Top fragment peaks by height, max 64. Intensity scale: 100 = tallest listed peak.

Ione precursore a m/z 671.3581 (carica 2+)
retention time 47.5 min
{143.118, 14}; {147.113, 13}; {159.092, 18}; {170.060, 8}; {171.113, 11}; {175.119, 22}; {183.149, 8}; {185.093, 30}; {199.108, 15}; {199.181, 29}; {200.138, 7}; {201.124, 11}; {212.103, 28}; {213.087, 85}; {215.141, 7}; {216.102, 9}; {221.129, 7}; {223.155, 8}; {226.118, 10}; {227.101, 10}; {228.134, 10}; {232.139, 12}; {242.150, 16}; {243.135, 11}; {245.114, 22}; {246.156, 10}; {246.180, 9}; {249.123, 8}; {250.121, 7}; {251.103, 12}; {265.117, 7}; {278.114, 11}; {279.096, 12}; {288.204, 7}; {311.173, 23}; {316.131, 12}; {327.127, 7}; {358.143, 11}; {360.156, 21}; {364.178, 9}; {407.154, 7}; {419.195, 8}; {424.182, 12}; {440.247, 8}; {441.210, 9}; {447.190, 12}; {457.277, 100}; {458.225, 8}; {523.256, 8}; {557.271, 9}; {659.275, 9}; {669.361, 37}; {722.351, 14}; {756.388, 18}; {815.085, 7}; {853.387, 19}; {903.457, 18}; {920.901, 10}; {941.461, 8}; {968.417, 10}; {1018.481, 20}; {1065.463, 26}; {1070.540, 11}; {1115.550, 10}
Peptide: IIPDFSPDPNVK
Certainty: firm, 99%
Modified residues: none
Elemental formula: C62H96N14O19
Calculated monoisotopic mass: 1340.6976 Da
Intensity explained: 33%
Cleavages seen: 8 of 11
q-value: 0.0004
Neutral mass: 1340.702 Da
Stretches of unproven order: P7-D8, P9-N10
Peak labels: y1 147.113, a2 199.181, y2 246.180, internal PNV 311.173, internal PDF 360.156, internal PDPN 424.182, y4-NH3 440.247, internal PDFS 447.190, y4 457.277, y6 669.361, y7 756.388, y8 903.457, y9 1018.481, y10 1115.550

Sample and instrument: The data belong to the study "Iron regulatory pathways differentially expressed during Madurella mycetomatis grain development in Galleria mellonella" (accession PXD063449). The specimen is from Madurella mycetomatis. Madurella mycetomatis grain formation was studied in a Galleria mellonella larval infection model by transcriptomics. Sample conditions: strain: MM55; material: mycelia; treatment: iron limitation; time: 7 days; medium: iron-deplete yeast nitrogen base with glucose and glutamine, pH 6.5; extract: SDS lysate, FASP tryptic digest. Digest: trypsin. The spectra come from Q Exactive, and fragmentation was by HCD.